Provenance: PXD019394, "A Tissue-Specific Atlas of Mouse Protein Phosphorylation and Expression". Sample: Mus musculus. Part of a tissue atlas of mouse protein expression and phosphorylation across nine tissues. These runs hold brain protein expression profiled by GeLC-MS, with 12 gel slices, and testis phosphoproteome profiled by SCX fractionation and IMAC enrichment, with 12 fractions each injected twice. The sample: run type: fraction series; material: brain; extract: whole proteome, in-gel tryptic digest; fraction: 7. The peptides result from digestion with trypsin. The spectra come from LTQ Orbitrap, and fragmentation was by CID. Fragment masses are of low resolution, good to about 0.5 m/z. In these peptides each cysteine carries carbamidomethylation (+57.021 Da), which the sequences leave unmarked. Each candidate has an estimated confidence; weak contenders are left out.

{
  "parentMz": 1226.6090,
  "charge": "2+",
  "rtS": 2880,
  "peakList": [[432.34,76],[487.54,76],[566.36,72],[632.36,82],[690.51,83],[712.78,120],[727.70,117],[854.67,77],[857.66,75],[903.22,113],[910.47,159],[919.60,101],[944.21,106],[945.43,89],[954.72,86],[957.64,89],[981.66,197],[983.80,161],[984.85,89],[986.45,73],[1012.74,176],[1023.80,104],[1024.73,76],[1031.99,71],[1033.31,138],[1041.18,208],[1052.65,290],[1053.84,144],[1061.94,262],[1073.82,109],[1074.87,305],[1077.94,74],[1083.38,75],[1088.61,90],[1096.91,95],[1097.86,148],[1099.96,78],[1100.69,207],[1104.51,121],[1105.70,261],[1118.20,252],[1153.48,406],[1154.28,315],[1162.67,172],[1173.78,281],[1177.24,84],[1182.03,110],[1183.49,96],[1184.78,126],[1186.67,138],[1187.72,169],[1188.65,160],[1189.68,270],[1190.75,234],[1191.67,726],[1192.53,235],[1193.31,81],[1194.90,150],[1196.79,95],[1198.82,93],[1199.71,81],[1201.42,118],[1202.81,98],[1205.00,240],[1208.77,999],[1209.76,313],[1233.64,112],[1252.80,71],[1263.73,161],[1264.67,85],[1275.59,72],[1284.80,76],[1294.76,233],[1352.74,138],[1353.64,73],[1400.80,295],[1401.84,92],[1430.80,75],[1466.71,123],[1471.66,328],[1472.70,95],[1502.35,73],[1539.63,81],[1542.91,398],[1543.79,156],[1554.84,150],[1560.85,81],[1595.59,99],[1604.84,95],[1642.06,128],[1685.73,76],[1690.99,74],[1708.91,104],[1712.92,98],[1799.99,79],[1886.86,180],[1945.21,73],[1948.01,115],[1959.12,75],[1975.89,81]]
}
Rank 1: LEEGHSSAVAAHYNELQEVGLAK (99%)
Modified residues: none; Calculated monoisotopic mass: 2451.2030 Da; Backbone bonds with an ion: 17 of 22; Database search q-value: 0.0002; Observed mass: 2451.203 Da; Residues the ladder does not order: L1-E2, Q17-E18, V19-A22
Ions assigned:
487.54: y(5)
857.66: y(8)
1100.69: y(10)
1263.73: y(11)
632.36: y(11)²⁺
1400.80: y(12)
1471.66: y(13)
1542.91: y(14)
1642.06: y(15)
1712.92: y(16)
1799.99: y(17)
944.21: y(18)²⁺
1012.74: y(19)²⁺
1041.18: y(20)²⁺
1105.70: y(21)²⁺
566.36: b(5)
910.47: b(9)
981.66: b(10)
1052.65: b(11)
1189.68: b(12)
1352.74: b(13)
1466.71: b(14)
1708.91: b(16)
1153.48: b(22)²⁺
1690.99: b(16)-H2O
1948.01: b(18)-H2O
1053.84: b(11) 13C
1190.75: b(12) 13C
1264.67: y(11) 13C
1353.64: b(13) 13C
1401.84: y(12) 13C
1472.70: y(13) 13C
1543.79: y(14) 13C